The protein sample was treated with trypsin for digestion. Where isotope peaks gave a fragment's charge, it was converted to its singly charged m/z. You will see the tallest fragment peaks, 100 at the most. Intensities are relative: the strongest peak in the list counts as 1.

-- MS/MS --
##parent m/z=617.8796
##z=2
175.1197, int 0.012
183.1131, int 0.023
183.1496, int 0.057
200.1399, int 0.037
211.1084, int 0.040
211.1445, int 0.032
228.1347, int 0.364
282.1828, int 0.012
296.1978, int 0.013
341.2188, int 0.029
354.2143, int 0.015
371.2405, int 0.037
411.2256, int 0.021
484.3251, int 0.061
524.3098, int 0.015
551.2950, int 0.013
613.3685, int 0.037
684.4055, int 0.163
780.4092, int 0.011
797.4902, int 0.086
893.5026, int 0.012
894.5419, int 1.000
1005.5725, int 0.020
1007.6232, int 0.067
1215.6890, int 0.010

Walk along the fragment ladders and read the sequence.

For the precursor at m/z 617.8796 in charge state 2+, the neutral mass is 1233.745 Da.

y-ion ladder, read starting at the C-terminus, from H2O plus a proton (19.018):
y1 175.1197: +156.1019 = R
y3 371.2405: +196.1208 = a gap that fits P + V (order open)
y4 484.3251: +113.0846 = L/I
y5 613.3685: +129.0434 = E
y6 684.4055: +71.0370 = A
y7 797.4902: +113.0847 = L/I
y8 894.5419: +97.0517 = P
y9 1007.6232: +113.0813 = L/I
From the last y ion up to MH+: 227.13 = a gap that fits A + R, or L/I + N, or Q + V (order open)

b series, reading in from the N-terminus, initial value a proton (1.007):
b2 228.1347: +227.1274 = a gap that fits A + R, or L/I + N, or Q + V (order open)
b3 341.2188: +113.0841 = L/I

From these steps alone: {227.1274}LPLAEL{196.1208}R. Any L could be I.

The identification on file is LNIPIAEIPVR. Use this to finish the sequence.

227.1274 = LN (calculated 227.127)
196.1208 = PV (calculated 196.121)
The peptide's calculated mass is 1233.745 Da.

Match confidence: 0.99
Assignments:
175.1197: y1
183.1496: internal-IP-28
200.1399: a2
211.1084: b2-17
211.1445: internal-IP
228.1347: b2
282.1828: internal-PIA
341.2188: b3
354.2143: y3-17
371.2405: y3
411.2256: internal-PIAE
484.3251: y4
524.3098: internal-PIAEI
613.3685: y5
684.4055: y6
797.4902: y7
894.5419: y8
1007.6232: y9